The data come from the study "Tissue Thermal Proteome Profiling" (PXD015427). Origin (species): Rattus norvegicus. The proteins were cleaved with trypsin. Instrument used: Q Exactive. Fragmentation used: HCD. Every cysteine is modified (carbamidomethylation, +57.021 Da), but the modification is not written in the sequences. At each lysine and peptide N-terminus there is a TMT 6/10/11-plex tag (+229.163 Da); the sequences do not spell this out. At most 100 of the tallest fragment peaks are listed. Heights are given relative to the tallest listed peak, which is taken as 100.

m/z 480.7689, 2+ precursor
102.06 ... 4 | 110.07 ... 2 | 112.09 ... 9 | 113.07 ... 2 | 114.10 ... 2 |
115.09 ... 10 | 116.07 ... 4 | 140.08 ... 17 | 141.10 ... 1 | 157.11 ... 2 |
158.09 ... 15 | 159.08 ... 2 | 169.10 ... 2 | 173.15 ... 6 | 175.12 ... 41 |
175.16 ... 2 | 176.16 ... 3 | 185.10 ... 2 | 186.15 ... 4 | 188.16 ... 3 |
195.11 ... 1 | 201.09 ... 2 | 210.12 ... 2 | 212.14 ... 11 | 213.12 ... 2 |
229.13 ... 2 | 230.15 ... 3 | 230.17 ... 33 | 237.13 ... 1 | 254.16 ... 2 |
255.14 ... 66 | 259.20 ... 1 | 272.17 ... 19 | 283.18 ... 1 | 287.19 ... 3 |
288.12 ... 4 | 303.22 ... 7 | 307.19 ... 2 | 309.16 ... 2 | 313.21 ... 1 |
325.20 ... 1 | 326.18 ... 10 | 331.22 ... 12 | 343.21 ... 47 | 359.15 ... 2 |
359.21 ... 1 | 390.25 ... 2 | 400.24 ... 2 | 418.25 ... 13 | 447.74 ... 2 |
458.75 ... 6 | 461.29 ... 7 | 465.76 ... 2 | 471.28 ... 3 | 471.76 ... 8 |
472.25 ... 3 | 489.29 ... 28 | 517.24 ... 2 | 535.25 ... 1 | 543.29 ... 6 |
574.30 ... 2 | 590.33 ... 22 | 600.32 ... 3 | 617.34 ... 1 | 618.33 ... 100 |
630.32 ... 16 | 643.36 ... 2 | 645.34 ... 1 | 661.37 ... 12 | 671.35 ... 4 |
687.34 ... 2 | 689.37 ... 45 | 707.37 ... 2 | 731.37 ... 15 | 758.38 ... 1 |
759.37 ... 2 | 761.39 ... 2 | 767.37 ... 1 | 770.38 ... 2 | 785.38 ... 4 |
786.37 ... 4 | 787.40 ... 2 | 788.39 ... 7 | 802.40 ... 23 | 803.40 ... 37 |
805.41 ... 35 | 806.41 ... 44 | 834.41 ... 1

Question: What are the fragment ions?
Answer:
y1	175.12
y2	272.17
y3	343.21
y4	472.25
y5	543.29
y6	630.32
b1	331.22
b2	418.25
b3	489.29
b4	618.33
b5	689.37
y1-H2O	157.11
y1-NH3	158.09
y2-H2O	254.16
y2-NH3	255.14
y3-H2O	325.20
y3-NH3	326.18
b2-H2O	400.24
b3-H2O	471.28
b4-H2O	600.32
b5-H2O	671.35
a1	303.22
a2	390.25
a3	461.29
a4	590.33
a5	661.37
precursor-H2O++	471.76
int. AP-CO	141.10
int. SA	159.08
int. AP	169.10
int. AE	201.09
int. SAE	288.12
int. SAEA	359.15
imm(E)	102.06
imm(R-NH3)	112.09
tag ion	230.17

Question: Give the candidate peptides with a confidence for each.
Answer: TSAEAPR (99%)